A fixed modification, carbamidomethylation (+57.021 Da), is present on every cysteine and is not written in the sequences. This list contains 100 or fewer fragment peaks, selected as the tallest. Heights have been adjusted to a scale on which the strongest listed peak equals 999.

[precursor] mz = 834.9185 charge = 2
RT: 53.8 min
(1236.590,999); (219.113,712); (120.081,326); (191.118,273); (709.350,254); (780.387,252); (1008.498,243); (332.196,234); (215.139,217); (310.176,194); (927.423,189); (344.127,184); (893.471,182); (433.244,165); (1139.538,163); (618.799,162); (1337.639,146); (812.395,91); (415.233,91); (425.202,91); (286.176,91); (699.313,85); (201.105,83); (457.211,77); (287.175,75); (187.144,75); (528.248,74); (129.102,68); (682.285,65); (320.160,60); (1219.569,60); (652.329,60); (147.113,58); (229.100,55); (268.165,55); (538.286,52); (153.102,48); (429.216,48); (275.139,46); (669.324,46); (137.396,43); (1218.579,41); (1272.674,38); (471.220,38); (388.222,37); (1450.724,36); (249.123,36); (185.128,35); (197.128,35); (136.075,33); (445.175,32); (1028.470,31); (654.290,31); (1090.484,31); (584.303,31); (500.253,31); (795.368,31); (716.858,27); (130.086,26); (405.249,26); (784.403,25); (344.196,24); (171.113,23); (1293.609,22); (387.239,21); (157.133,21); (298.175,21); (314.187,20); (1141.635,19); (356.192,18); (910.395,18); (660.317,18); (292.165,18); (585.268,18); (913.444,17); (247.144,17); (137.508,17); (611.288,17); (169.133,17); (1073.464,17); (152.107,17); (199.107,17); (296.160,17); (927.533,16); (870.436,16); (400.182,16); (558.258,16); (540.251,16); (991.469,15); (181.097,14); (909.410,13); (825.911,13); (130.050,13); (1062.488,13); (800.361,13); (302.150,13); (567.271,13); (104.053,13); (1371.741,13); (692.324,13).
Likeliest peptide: FALTPMDLAGNIDYK
Est. probability: 99%
Elemental formula: C76H117N17O23S | Calculated mass: 1667.8229 Da | Matched intensity: 80% | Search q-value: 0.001 | Organism: Homo sapiens | Neutral mass: 1667.822 Da | Peptide ends: one end was not made by the enzyme
Marked peaks:
imm M	104.05
imm F	120.08
y1-H2O	129.10
y1-NH3	130.09
imm Y	136.08
y1	147.11
internal AL-CO	157.13
internal TP-CO	171.11
internal TP-H2O	181.10
internal AL	185.13
internal LT-CO	187.14
a2	191.12
internal LT-H2O	197.13
internal TP	199.11
internal PM-CO	201.11
internal LT	215.14
b2	219.11
internal PM	229.10
internal ALT-H2O	268.17
internal ALT	286.18
y2-H2O	292.17
y2	310.18
b3-H2O	314.19
b3	332.20
internal PMD	344.13
internal LAGN	356.19
internal GNID	400.18
a4	405.25
b4-H2O	415.23
y3	425.20
b4	433.24
internal TPMD	445.18
internal PMDL	457.21
internal PMDLA	528.25
y4	538.29
internal PMDLAG	585.27
y11++	618.80
y5	652.33
y12-H2O++	660.32
y12++	669.32
y6-NH3	692.32
y6	709.35
y13-H2O++	716.86
y7	780.39
precursor-H2O++	825.91
y8	893.47
y9-NH3	991.47
y9	1008.50
y10	1139.54
y11-H2O	1218.58
y11-NH3	1219.57
y11	1236.59
y12	1337.64
y13	1450.72

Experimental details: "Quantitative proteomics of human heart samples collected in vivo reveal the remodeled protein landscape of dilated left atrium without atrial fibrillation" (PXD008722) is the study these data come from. The biological material was derived from Homo sapiens. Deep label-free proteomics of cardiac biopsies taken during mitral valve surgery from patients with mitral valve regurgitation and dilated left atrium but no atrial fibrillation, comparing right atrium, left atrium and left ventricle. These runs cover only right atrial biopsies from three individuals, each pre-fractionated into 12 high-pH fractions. Recorded for this sample: material: right atrium biopsy; clinical group: mitral valve regurgitation; fraction: 5. The enzyme used for digestion was trypsin. Spectra from Q Exactive, fragmentation method HCD.